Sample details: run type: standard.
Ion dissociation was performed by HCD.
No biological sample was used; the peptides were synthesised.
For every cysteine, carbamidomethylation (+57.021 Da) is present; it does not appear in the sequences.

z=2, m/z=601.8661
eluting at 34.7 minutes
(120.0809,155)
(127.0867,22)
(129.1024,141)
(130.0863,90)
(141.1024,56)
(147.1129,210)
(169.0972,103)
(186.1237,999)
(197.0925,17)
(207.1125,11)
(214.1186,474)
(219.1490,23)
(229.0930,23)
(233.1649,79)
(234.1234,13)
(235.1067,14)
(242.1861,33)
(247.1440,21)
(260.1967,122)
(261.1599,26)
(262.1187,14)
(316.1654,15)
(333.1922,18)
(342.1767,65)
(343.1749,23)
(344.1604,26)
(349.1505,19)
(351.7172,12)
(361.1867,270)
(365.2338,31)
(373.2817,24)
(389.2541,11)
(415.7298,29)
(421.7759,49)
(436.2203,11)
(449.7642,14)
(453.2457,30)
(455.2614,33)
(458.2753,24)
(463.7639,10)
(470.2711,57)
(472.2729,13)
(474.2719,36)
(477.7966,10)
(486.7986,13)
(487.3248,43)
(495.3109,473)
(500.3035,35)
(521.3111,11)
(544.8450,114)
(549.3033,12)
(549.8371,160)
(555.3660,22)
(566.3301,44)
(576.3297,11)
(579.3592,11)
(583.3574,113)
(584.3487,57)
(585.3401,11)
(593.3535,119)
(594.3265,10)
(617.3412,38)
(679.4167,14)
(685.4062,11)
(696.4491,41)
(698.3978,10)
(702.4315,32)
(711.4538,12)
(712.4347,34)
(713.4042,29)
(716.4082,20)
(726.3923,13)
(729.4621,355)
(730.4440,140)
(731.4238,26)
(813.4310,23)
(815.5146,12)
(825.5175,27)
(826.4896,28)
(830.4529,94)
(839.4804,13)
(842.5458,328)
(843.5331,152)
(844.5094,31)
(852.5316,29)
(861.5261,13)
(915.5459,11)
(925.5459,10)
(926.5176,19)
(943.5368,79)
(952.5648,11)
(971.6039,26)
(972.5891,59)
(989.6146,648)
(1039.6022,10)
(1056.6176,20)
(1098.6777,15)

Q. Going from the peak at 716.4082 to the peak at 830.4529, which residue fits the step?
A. Difference 114.0447, in line with asparagine (N) (residue mass 114.0429).

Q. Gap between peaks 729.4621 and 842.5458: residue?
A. Observed 113.0837, residue mass 113.0841, matched to leucine or isoleucine (L/I).

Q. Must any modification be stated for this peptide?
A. None to report.

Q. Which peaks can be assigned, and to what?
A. 186.1237 a2, 989.6146 y8, 214.1186 b2, 495.3109 y8^2+, 729.4621 y6, 842.5458 y7, 361.1867 b3, 147.1129 y1, 120.0809 Imm-F, 129.1024 y1-H2O, 260.1967 y2, 593.3535 parent-NH3^2+, 544.8450 y9^2+, 830.4529 b7, 130.0863 y1-NH3, 943.5368 b8, 233.1649 int FL-CO, 342.1767 int NNL, 972.5891 y8-NH3, 470.2711 int LKNN, 421.7759 y7^2+, 487.3248 y4, 474.2719 b4, 712.4347 y6-NH3, 242.1861 y2-H2O, 455.2614 int NNLL, 365.2338 y6^2+, 415.7298 b7^2+, 825.5175 y7-NH3, 261.1599 int FL, 344.1604 b3-NH3, 373.2817 y3, 219.1490 int VF-CO, 229.0930 int NN, 343.1749 b3-H2O, 813.4310 b7-NH3, 247.1440 int VF, 1056.6176 b9, 716.4082 b6, 926.5176 b8-NH3, 333.1922 a3, 197.0925 b2-NH3, 486.7986 y8-NH3^2+, 472.2729 b8^2+, 915.5459 a8, 389.2541 int FLK, 585.3401 b5-NH3, 1039.6022 b9-NH3, 698.3978 b6-H2O

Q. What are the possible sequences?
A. NVFLKNNLLK
Reliability: 99%
Other possibilities: none close

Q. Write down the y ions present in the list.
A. y1, y2, y3, y4, y6, y7, y8 and y9.